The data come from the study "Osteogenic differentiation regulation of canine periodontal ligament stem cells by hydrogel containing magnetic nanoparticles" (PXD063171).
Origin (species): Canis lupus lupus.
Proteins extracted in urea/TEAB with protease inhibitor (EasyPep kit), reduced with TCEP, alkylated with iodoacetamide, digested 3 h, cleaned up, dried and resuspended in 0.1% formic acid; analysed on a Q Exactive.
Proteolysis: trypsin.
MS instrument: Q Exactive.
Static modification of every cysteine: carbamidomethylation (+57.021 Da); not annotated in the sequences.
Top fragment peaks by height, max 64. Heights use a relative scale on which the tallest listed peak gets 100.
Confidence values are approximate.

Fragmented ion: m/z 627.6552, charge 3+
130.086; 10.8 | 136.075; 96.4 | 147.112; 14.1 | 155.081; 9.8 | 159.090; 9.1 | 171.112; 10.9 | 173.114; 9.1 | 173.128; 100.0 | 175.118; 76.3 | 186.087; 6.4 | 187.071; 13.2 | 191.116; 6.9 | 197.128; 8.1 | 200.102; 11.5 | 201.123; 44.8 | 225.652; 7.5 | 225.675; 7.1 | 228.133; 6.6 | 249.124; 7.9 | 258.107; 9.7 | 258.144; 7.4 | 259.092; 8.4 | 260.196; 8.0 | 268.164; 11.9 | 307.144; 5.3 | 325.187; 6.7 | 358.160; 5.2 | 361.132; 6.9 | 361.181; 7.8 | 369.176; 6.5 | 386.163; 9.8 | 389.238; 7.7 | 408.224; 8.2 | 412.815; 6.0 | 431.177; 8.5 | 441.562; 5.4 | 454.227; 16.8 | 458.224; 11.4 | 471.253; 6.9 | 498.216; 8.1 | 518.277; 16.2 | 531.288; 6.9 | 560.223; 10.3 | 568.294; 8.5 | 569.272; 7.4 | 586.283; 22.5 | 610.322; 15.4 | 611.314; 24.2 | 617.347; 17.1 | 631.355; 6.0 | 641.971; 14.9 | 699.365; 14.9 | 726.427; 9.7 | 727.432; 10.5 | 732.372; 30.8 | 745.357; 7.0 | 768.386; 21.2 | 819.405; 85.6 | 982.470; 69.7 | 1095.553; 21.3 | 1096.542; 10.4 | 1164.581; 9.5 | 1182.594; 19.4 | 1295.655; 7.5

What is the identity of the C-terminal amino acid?
Lysine (K).

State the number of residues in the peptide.
Its length is 17 residues.

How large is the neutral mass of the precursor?
First m/z − 1.00728, then × 3: 1879.944 Da.

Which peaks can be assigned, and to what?
y1 = 147.112 | y2 = 260.196 | y3 = 389.238 | y4 = 518.277 | y5 = 617.347 | y6 = 732.372 | y7 = 819.405 | y8 = 982.470 | y9 = 1095.553 | y10 = 1182.594 | b2 = 201.123 | b3 = 258.144 | b5 = 458.224 | b6 = 586.283 | b7 = 699.365 | y1-NH3 = 130.086 | y10-H2O = 1164.581 | b4-H2O = 369.176 | b8-H2O = 768.386 | a2 = 173.128 | internal-LG = 171.112 | internal-GE = 187.071 | internal-AQ = 200.102 | internal-GEA = 258.107 | internal-EE = 259.092 | internal-VEE = 358.160 | internal-GEAQ = 386.163 | internal-SDVE = 431.177 | Imm-Y = 136.075

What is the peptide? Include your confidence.
SLGEAQLSLYSDVEELK (firm, 99%)

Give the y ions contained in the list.
y1, y2, y3, y4, y5, y6, y7, y8, y9 and y10.

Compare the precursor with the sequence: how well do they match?
Expected m/z 627.6544; deviation +1.2 ppm.